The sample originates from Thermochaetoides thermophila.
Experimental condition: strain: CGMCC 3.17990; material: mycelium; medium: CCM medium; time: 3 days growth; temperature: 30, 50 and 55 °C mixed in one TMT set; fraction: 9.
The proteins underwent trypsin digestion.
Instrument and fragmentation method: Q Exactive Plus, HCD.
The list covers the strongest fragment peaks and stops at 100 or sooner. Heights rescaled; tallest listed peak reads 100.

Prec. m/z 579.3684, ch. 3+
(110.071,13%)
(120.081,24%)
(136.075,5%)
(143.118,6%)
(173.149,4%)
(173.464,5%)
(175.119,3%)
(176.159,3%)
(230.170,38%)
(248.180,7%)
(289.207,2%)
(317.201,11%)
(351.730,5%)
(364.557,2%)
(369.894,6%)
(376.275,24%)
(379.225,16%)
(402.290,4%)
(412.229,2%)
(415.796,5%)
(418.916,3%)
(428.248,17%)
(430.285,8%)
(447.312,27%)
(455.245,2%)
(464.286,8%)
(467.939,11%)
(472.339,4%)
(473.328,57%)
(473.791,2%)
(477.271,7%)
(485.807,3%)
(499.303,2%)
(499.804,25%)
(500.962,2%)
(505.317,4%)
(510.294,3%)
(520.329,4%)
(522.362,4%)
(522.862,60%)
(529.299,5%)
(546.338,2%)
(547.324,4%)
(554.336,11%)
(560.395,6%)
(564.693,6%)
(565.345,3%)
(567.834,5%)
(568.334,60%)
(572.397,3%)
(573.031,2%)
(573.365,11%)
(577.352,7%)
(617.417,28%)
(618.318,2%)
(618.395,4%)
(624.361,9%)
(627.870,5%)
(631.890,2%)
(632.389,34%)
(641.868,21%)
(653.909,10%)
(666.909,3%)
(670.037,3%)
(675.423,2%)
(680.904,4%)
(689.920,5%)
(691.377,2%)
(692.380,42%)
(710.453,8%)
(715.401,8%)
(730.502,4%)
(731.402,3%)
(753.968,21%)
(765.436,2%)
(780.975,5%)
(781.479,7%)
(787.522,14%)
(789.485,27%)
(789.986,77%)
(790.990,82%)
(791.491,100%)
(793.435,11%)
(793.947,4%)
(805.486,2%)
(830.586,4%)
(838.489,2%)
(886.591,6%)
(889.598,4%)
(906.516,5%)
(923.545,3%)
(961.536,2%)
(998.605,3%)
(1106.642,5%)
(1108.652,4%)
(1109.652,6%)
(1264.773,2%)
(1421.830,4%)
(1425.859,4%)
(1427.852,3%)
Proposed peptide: (tmt)-SIFDTLK(tmt)PK(tmt) (confidence 0.99)
Chemical formula: C73[13C]12H141N14[15N]3O20
Calculated monoisotopic mass: 1735.0852 Da
Precursor error: -1.1 ppm
Explained intensity: 32%
Species: Chaetomium thermophilum
Neutral mass: 1735.083 Da
Matched peaks:
ion	m/z
y1	376.275
y2	473.328
y3	830.586
y3^2+	415.796
y4^2+	472.339
y5^2+	522.862
y7^2+	653.909
y8^2+	710.453
b1	317.201
b2	430.285
b3	577.352
b4	692.380
b5	793.435
b6	906.516
b7^2+	632.389
a1	289.207
a2	402.290
a5	765.436
parent-H2O^3+	573.365
TLK(tmt) internal	572.397
F immonium	120.081
whole tag	230.170
Looks chimeric with: (tmt)-K(tmt)NPEAHFFVGLGLAK(tmt) (4+), giving y2 447.312, y3 560.395, y4 617.417, y5 730.502, y6 787.522, y7 886.591, b5 998.605